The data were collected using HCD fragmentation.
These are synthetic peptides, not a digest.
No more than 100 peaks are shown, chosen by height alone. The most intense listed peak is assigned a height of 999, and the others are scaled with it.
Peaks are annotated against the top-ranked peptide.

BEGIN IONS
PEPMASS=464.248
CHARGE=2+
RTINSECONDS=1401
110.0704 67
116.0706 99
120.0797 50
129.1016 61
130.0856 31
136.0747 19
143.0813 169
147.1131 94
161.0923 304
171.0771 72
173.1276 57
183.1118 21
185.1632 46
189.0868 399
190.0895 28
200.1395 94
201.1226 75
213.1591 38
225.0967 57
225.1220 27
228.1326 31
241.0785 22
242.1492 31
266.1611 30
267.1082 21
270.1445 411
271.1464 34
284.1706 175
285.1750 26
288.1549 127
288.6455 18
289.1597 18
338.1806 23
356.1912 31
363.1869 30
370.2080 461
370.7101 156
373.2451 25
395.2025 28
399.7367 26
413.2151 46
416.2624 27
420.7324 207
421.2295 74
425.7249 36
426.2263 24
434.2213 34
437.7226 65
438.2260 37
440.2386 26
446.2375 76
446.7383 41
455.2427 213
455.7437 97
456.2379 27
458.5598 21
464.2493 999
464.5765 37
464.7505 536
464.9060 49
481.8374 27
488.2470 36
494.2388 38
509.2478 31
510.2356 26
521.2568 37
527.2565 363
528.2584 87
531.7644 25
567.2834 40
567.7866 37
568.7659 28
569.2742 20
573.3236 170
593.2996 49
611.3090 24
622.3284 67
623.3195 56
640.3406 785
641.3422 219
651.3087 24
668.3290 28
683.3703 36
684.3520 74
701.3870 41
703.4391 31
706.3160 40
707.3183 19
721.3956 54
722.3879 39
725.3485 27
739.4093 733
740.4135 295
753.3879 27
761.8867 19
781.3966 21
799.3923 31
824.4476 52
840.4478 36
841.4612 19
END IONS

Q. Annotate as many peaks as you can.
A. [(464.25, "precursor++"), (640.34, "y5"), (739.41, "y6"), (464.75, "precursor++ isotope"), (370.21, "y6++"), (270.14, "b3-H2O"), (189.09, "b2"), (527.26, "y4"), (161.09, "a2"), (740.41, "y6 isotope"), (641.34, "y5 isotope"), (455.24, "precursor-H2O++"), (420.73, "y7++"), (284.17, "y2"), (370.71, "y6++ isotope"), (288.15, "b3"), (455.74, "precursor-H2O++ isotope"), (200.14, "int. LN-CO"), (147.11, "y1"), (528.26, "y4 isotope"), (201.12, "int. TV"), (171.08, "b2-H2O"), (110.07, "imm H"), (622.33, "y5-H2O"), (129.10, "y1-H2O"), (173.13, "int. TV-CO"), (623.32, "y5-NH3"), (721.40, "y6-H2O"), (185.16, "int. VL-CO"), (413.22, "y3"), (722.39, "y6-NH3"), (213.16, "int. VL"), (494.24, "int. LNEH"), (271.15, "b3-H2O isotope"), (228.13, "int. LN"), (509.25, "y4-H2O"), (130.09, "y1-NH3"), (266.16, "y2-H2O"), (190.09, "b2 isotope"), (395.20, "y3-H2O"), (285.18, "y2 isotope"), (510.24, "y4-NH3"), (183.11, "int. TV-H2O"), (267.11, "int. EH"), (289.16, "b3 isotope")]

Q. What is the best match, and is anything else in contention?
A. STVLNEHK
Probability: 99%
Apparently also in the isolation window: EEASHLGFSATDK/3 at m/z 464.55, with y3 363.19, y4 434.22, y5 521.26, y6 668.33, y7 725.35